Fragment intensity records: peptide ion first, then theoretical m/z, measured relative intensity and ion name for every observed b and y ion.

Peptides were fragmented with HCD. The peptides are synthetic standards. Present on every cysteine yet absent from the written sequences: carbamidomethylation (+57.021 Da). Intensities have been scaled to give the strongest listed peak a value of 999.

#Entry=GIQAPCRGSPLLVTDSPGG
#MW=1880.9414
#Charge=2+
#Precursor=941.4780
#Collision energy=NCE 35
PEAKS
peak 133.061 I=29 (y2)
peak 171.113 I=47 (b2)
peak 230.114 I=999 (y3)
peak 299.171 I=119 (b3)
peak 317.146 I=164 (y4)
peak 370.208 I=19 (b4)
peak 512.753 I=40 (b10++)
peak 569.295 I=33 (b11++)
peak 625.837 I=19 (b12++)
peak 783.393 I=32 (b7)
peak 783.409 I=32 (b15++)
peak 840.414 I=28 (b8)
peak 927.447 I=98 (b9)
peak 1137.583 I=143 (b11)
peak 1250.667 I=139 (b12)
peak 1349.736 I=72 (b13)
peak 1450.783 I=19 (b14)
peak 1512.748 I=37 (y15)
peak 1565.810 I=269 (b15)
peak 1652.842 I=47 (b16)
END

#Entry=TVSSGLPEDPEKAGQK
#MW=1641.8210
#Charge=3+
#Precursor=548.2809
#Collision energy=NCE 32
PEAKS
peak 147.113 I=45 (y1)
peak 201.123 I=311 (b2)
peak 288.155 I=23 (b3)
peak 332.193 I=38 (y3)
peak 379.214 I=91 (y7++)
peak 403.230 I=63 (y4)
peak 436.727 I=28 (y8++)
peak 501.249 I=7 (y9++)
peak 531.325 I=51 (y5)
peak 549.775 I=999 (y10++)
peak 606.317 I=37 (y11++)
peak 634.828 I=50 (y12++)
peak 678.344 I=63 (y13++)
peak 721.860 I=295 (y14++)
peak 757.420 I=413 (y7)
peak 872.447 I=137 (y8)
peak 1001.490 I=65 (y9)
peak 1098.543 I=616 (y10)
END

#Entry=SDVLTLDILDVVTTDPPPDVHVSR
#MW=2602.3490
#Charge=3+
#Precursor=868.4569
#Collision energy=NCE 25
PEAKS
peak 175.119 I=23 (y1)
peak 203.066 I=123 (b2)
peak 249.643 I=7 (y4++)
peak 262.151 I=46 (y2)
peak 299.177 I=11 (y5++)
peak 302.135 I=743 (b3)
peak 361.219 I=16 (y3)
peak 405.217 I=21 (y7++)
peak 415.219 I=217 (b4)
peak 453.743 I=96 (y8++)
peak 502.270 I=999 (y9++)
peak 516.266 I=204 (b5)
peak 559.783 I=40 (y10++)
peak 597.347 I=65 (y5)
peak 610.307 I=18 (y11++)
peak 629.350 I=83 (b6)
peak 660.831 I=55 (y12++)
peak 710.365 I=32 (y13++)
peak 744.377 I=109 (b7)
peak 759.899 I=25 (y14++)
peak 809.426 I=38 (y7)
peak 817.413 I=68 (y15++)
peak 857.461 I=86 (b8)
peak 873.955 I=69 (y16++)
peak 906.479 I=98 (y8)
peak 930.497 I=39 (y17++)
peak 970.546 I=42 (b9)
peak 988.010 I=152 (y18++)
peak 1003.532 I=800 (y9)
peak 1044.552 I=122 (y19++)
peak 1085.573 I=54 (b10)
peak 1095.076 I=228 (y20++)
peak 1118.559 I=83 (y10)
peak 1151.618 I=132 (y21++)
peak 1184.641 I=36 (b11)
peak 1201.152 I=22 (y22++)
peak 1219.607 I=28 (y11)
peak 1283.709 I=18 (b12)
peak 1320.654 I=67 (y12)
peak 1419.723 I=36 (y13)
END

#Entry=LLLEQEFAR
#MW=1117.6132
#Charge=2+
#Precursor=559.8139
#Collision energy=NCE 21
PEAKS
peak 175.119 I=56 (y1)
peak 227.175 I=807 (b2)
peak 246.156 I=55 (y2)
peak 325.666 I=12 (y5++)
peak 340.259 I=166 (b3)
peak 390.188 I=10 (y6++)
peak 393.224 I=75 (y3)
peak 446.730 I=529 (y7++)
peak 469.302 I=98 (b4)
peak 503.272 I=140 (y8++)
peak 522.267 I=115 (y4)
peak 597.361 I=35 (b5)
peak 650.326 I=278 (y5)
peak 726.403 I=26 (b6)
peak 779.368 I=439 (y6)
peak 873.472 I=19 (b7)
peak 892.452 I=999 (y7)
peak 944.509 I=18 (b8)
peak 1005.536 I=75 (y8)
END